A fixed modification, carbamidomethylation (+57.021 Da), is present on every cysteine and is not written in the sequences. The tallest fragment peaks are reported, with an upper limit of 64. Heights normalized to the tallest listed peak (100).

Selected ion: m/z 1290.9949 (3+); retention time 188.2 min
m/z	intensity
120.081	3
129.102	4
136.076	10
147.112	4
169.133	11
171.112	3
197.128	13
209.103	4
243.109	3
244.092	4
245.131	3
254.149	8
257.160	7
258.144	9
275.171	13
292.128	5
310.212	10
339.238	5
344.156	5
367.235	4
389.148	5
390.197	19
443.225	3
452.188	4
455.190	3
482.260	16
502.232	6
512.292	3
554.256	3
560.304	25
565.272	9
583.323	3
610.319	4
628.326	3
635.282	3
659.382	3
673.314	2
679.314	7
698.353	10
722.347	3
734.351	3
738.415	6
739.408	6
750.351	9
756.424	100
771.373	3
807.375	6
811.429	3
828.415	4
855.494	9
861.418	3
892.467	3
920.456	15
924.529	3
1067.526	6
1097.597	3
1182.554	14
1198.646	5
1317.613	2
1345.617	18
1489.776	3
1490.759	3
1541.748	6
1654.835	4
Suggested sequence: HAENINAGLFDYPVLMAADILLYQTNQVPVGIDQK
Estimated confidence: 99%
Could also be: none
Modifications: none
Calculated monoisotopic mass: 3869.9662 Da
Explained intensity: 89%
Backbone bonds with an ion: 22 of 34
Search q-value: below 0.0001
Protein: Tryptophan--tRNA ligase (trpS, B4F0B6)
Protein positions: 125-159
Taxon: Proteus mirabilis
Neutral mass: 3869.963 Da
Residues whose order the peaks leave open: H1-A2, E3-N4, P13-V14, M16-L22, Y23-Q24, N26-Q27, G31-I32
Assigned peaks:
immonium F	120.081
y1-H2O	129.102
immonium Y	136.076
y1	147.112
PV-CO internal	169.133
GL internal	171.112
PV internal	197.128
b2	209.103
NQ internal	243.109
EN internal	244.092
LM internal	245.131
PVG internal	254.149
y2-H2O	257.160
y2-NH3	258.144
y2	275.171
YQ internal	292.128
PVL internal	310.212
QTN internal	344.156
PVGI internal	367.235
MAAD internal	389.148
y3	390.197
TNQV internal	443.225
b4	452.188
PVGID internal	482.260
PVLMA internal	512.292
y5	560.304
b5	565.272
PVLMAA internal	583.323
PVGIDQ internal	610.319
y6	659.382
b12++	673.314
b6	679.314
y7-H2O	738.415
y7-NH3	739.408
b7	750.351
y7	756.424
b14++	771.373
b8	807.375
y8	855.494
a9	892.467
b9	920.456
b10	1067.526
y10	1097.597
b11	1182.554
y11	1198.646
b12	1345.617
y13	1489.776
b14	1541.748
b15	1654.835

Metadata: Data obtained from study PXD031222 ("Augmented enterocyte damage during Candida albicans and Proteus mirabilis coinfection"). The study covers Candida albicans and Proteus mirabilis HI4320. Sample conditions: strain: HI4320; medium: KBM cell culture medium; treatment: none (unconditioned medium); time: 5 h. The digesting enzyme was trypsin. MS used: Q Exactive HF.